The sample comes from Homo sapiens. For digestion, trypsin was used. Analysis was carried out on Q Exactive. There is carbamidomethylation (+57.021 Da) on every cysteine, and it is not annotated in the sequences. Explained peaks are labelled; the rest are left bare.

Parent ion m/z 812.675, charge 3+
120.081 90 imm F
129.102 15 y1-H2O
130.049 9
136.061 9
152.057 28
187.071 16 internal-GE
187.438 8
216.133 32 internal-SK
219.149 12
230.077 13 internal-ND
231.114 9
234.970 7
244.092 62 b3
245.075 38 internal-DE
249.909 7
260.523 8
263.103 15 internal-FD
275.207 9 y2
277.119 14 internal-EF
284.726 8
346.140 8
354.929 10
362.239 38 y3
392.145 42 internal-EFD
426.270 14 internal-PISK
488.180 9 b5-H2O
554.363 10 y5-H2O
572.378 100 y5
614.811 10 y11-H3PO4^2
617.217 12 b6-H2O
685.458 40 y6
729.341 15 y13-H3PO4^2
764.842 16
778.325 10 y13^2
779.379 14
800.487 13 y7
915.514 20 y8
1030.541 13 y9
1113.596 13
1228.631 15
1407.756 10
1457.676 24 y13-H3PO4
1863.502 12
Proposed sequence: GGEFDEFVNDDT[+79.9663]DDDLPISKK (99%)
Modifications: phosphorylation on T12
Monoisotopic mass: 2435.0054 Da
Share of listed intensity explained: 77%
Bonds covered: 9 of 20
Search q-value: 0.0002
Species: Homo sapiens
Measured neutral mass: 2435.003 Da
Residues whose order the peaks leave open: G1-E3, F4-V8, N9-T12, P17-I18